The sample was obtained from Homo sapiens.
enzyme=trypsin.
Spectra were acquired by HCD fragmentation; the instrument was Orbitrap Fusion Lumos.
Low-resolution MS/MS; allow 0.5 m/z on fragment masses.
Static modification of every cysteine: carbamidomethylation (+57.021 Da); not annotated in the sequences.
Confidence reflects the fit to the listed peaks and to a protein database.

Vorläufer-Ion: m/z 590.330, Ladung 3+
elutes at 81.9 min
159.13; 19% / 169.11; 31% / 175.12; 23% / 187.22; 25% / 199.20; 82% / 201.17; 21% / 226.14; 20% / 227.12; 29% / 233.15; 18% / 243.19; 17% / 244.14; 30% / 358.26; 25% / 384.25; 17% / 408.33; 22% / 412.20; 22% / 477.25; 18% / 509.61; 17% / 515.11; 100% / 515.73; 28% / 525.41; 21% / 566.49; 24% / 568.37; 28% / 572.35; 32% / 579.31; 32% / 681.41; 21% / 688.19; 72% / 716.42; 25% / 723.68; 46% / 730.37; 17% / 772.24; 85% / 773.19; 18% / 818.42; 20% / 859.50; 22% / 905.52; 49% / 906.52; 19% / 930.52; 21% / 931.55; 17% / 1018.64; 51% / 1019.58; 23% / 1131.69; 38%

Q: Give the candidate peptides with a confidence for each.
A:
1. LLPAGWILSHLETYR - confident

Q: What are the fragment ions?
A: 515.11 -> y13³⁺, 772.24 -> y13²⁺, 199.20 -> a2, 688.19 -> y11²⁺, 1018.64 -> y8, 905.52 -> y7, 723.68 -> y12²⁺, 1131.69 -> y9, 568.37 -> y4, 716.42 -> b13²⁺, 566.49 -> y9²⁺, 1019.58 -> y8+i, 175.12 -> y1, 681.41 -> y5, 818.42 -> y6, 906.52 -> y7+i, 159.13 -> immonium W

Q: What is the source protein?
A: Cytochrome c oxidase subunit 8A, mitochondrial (COX8A, P10176), residues 52 to 66.